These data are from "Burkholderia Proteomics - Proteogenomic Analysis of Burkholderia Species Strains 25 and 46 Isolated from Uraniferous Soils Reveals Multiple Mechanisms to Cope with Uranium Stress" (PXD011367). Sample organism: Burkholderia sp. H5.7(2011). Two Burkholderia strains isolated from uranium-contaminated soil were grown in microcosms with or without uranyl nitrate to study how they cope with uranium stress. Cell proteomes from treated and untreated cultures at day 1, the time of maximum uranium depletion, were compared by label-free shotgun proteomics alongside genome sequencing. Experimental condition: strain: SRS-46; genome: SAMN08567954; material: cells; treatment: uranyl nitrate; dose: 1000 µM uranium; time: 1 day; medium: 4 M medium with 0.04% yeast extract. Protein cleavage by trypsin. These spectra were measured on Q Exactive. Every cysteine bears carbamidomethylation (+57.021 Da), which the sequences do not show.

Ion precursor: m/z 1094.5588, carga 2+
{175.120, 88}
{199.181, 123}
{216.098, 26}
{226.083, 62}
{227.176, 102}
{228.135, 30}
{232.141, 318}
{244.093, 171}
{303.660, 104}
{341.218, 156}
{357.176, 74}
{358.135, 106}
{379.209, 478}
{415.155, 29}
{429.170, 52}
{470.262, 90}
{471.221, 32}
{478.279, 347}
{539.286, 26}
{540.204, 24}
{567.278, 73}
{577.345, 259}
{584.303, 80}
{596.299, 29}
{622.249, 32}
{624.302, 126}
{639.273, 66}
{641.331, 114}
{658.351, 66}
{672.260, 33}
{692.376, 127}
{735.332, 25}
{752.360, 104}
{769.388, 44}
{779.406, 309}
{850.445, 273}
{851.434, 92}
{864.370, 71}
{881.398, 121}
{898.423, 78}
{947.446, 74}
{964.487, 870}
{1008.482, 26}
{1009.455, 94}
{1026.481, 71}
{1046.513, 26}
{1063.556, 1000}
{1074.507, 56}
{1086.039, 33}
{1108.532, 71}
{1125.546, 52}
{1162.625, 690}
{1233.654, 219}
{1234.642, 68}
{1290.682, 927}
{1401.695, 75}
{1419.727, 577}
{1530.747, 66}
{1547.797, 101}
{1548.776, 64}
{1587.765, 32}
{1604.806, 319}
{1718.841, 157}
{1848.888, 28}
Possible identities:
1. LLNENGQEGAVVNASDVVFGR - 99%
PTMs: none
Elemental formula: C93H150N28O33
Calculated mass: 2187.0920 Da
Explained intensity: 91%
Bond coverage: 19 of 20
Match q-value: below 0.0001
From protein: Large ribosomal subunit protein uL4 (rplD, A0A095FSX4)
Position in protein: 5-25
Neutral mass: 2187.103 Da
Residues the ladder does not order: none
Identified fragments:
{175.120, 88} <y1>
{199.181, 123} <a2>
{216.098, 26} <int(NE-CO)>
{226.083, 62} <int(NE-H2O)>
{227.176, 102} <b2>
{228.135, 30} <int(LN)>
{232.141, 318} <y2>
{244.093, 171} <int(NE)>
{303.660, 104} <n/a>
{341.218, 156} <b3>
{357.176, 74} <int(LNE)>
{358.135, 106} <int(NEN)>
{379.209, 478} <y3>
{415.155, 29} <int(NENG)>
{429.170, 52} <int(ENGQ)>
{470.262, 90} <b4>
{471.221, 32} <int(LNEN)>
{478.279, 347} <y4>
{539.286, 26} <n/a>
{540.204, 24} <n/a>
{567.278, 73} <b5-NH3>
{577.345, 259} <y5>
{584.303, 80} <b5>
{596.299, 29} <n/a>
{622.249, 32} <n/a>
{624.302, 126} <b6-NH3>
{639.273, 66} <n/a>
{641.331, 114} <b6>
{658.351, 66} <n/a>
{672.260, 33} <n/a>
{692.376, 127} <y6>
{735.332, 25} <n/a>
{752.360, 104} <b7-NH3>
{769.388, 44} <b7>
{779.406, 309} <y7>
{850.445, 273} <y8>
{851.434, 92} <n/a>
{864.370, 71} <n/a>
{881.398, 121} <b8-NH3>
{898.423, 78} <b8>
{947.446, 74} <n/a>
{964.487, 870} <y9>
{1008.482, 26} <b10-H2O>
{1009.455, 94} <b10-NH3>
{1026.481, 71} <b10>
{1046.513, 26} <n/a>
{1063.556, 1000} <y10>
{1074.507, 56} <n/a>
{1086.039, 33} <p-NH3(2+)>
{1108.532, 71} <b11-NH3>
{1125.546, 52} <b11>
{1162.625, 690} <y11>
{1233.654, 219} <y12>
{1234.642, 68} <n/a>
{1290.682, 927} <y13>
{1401.695, 75} <n/a>
{1419.727, 577} <y14>
{1530.747, 66} <y15-NH3>
{1547.797, 101} <y15>
{1548.776, 64} <n/a>
{1587.765, 32} <y16-NH3>
{1604.806, 319} <y16>
{1718.841, 157} <y17>
{1848.888, 28} <n/a>